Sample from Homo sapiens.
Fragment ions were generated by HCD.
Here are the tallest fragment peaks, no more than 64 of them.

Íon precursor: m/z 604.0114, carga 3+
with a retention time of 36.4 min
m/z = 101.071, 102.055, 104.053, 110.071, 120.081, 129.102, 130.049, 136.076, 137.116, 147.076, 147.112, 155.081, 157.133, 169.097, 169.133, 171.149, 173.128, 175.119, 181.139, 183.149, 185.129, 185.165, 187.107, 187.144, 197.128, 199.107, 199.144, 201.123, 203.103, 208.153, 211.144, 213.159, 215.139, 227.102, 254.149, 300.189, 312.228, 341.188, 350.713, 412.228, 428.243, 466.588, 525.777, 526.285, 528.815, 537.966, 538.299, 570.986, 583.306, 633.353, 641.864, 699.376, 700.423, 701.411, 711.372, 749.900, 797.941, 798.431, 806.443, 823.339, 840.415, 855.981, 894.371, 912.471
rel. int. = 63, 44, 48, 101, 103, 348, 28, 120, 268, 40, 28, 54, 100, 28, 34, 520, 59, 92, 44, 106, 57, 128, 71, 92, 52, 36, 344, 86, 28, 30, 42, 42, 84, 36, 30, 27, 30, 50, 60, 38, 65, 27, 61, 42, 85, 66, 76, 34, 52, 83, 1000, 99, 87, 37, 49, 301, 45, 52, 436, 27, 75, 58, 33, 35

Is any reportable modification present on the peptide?
None to report.

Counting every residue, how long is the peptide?
Length: 15 residues.

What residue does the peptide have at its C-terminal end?
R (arginine).

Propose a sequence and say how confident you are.
VVITDPEKLDQIRQR
Reliability: 0.99
Other contenders: none

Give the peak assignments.
y1: 175.119
y5: 700.423
y5^2+: 350.713
y8^2+: 528.815
y10^2+: 641.864
y11^2+: 699.376
y12^2+: 749.900
y13^2+: 806.443
y13^3+: 537.966
y14^2+: 855.981
y14^3+: 570.986
b2: 199.144
b3: 312.228
y10-17^2+: 633.353
a2: 171.149
internal-VI-28: 185.165
internal-IT-28: 187.144
internal-IT-18: 197.128
internal-PE-28: 199.107
internal-VI: 213.159
internal-IT: 215.139
internal-PE: 227.102
internal-PEKLD: 583.306
imm. Q: 101.071
imm. E: 102.055
y13^3+ isotope: 538.299